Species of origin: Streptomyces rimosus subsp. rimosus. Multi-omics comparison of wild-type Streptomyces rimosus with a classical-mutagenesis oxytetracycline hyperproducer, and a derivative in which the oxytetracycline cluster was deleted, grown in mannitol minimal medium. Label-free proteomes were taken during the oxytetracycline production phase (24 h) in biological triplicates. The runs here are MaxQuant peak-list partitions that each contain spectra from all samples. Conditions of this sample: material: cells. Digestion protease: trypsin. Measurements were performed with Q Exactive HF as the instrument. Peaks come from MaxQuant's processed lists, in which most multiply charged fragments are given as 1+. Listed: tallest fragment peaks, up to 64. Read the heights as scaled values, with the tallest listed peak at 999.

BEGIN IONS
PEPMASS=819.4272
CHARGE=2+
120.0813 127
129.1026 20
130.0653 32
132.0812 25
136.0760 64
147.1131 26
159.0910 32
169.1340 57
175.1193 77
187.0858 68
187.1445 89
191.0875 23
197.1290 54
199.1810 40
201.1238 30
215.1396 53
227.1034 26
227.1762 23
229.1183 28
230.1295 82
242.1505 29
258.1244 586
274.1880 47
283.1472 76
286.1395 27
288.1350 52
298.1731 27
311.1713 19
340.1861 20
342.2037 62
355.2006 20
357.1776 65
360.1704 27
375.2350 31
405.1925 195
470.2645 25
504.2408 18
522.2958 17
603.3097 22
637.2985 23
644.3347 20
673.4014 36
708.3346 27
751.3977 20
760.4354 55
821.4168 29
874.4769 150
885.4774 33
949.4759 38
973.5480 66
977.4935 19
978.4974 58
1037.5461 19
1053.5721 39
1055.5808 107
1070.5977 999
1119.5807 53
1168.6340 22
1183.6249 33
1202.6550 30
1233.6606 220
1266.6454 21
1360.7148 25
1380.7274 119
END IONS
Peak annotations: 120.08: imm F, 136.08: imm Y, 159.09: imm W, 169.13: internal PV-CO, 175.12: y1, 197.13: internal PV, 201.12: internal IS, 230.13: a2, 242.15: internal QI, 258.12: b2, 311.17: internal PVN, 375.24: y3, 405.19: b3, 673.40: y6, 760.44: y7, 874.48: y8, 973.55: y9, 1053.57: y10-NH3, 1070.60: y10, 1233.66: y11, 1380.73: y12
Interpretation: AWFYPVNSGQISIR (confidence 99%)
Monoisotopic mass: 1636.8362 Da; Matched intensity: 67%; Source protein: Actinorhodin polyketide putative beta-ketoacyl synthase 2 (SRIMR7_02400, A0ABY3YSM7); Location: 152-165; Measured neutral mass: 1636.840 Da; Specificity: one end was not made by the enzyme; Order not shown by the fragments: A1-W2, G9-I11, S12-I13